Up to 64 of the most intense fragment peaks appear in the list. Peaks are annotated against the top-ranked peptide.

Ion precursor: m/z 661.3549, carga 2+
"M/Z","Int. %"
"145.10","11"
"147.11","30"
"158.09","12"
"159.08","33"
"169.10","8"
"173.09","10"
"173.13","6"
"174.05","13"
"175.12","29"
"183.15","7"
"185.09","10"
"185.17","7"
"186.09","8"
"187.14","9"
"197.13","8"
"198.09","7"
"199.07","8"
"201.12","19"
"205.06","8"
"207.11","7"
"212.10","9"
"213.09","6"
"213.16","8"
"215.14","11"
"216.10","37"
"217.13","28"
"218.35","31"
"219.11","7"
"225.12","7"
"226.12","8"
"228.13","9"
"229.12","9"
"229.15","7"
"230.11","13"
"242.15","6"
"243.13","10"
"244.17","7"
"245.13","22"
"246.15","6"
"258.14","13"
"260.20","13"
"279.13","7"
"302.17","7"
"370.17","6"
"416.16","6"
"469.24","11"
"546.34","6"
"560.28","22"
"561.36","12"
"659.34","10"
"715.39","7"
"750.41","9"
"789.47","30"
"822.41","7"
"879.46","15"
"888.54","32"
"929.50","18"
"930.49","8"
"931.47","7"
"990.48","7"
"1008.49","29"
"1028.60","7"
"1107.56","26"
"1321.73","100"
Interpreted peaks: 147.11: y1, 159.08: b2, 212.10: b3-18, 230.11: b3, 260.20: y2, 370.17: b5-64, 416.16: b5-18, 469.24: b6-64, 561.36: y5, 789.47: y7, 888.54: y8, 1028.60: y10-64
Best candidate: TGAGM(ox)VEVTSLLK
Est. probability: 99%
Monoisotopic mass: 1320.6959 Da
Precursor mass error: -0.5 ppm
Backbone bonds with an ion: 7 of 12
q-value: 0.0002
Species: Homo sapiens
Order not shown by the fragments: T1-G2, G4-M5, E7-V8, T9-L11

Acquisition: organism=Homo sapiens. The sample: material: cells; extract: streptavidin pull-down of biotinylated proteins. The proteins had been digested by trypsin. The experiment used Q Exactive HF as its mass spectrometer. Charge deconvolution was applied to those fragments whose charge was readable.